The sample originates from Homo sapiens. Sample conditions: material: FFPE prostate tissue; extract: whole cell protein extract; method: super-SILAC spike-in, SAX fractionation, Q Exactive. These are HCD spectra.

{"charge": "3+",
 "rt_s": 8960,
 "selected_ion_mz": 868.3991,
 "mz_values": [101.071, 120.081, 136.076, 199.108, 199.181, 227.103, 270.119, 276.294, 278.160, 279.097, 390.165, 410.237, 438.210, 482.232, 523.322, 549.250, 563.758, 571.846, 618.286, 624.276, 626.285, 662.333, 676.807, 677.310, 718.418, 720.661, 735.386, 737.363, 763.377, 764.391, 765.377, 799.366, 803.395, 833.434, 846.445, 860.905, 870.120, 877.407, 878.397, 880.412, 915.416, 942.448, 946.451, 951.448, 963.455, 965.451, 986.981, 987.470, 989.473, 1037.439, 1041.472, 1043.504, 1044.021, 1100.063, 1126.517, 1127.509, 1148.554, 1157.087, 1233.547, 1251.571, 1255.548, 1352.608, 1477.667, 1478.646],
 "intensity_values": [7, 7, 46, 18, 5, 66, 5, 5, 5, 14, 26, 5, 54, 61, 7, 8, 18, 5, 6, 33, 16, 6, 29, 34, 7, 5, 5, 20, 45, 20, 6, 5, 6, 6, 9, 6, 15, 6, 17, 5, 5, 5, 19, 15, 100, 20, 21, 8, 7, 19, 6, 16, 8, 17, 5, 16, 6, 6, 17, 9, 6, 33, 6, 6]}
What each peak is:
270.119 y2
438.210 y4
624.276 y6
737.363 y7
963.455 y9
482.232 y9++
1126.517 y10
563.758 y10++
1255.548 y11
1352.608 y12
676.807 y12++
877.407 b7
1037.439 b8
1251.571 b10
626.285 b10++
1477.667 b12
549.250 y5-H2O
1233.547 b10-H2O
199.108 TP internal
227.103 PE internal
279.097 YD internal
390.165 PEY internal
662.333 PKYC(cam)L internal
763.377 PKYC(cam)LT internal
101.071 immonium Q
136.076 immonium Y
677.310 y12++ 13C
Candidates:
- (pyro)-QVYDPKYC(cam)LTPEYPELGEPAHN (0.90)
Modifications: cyclisation to pyroglutamate on the N-terminus and carbamidomethylation on C8
Elemental formula: C118H167N27O38S
Theoretical neutral mass: 2602.1686 Da
Matched intensity: 68%
Precursor neutral mass: 2602.175 Da
Order not fixed by the main ion series: Q1-Y7, L9-T10, P14-E15, G17-E18, P19-A20, H21-N22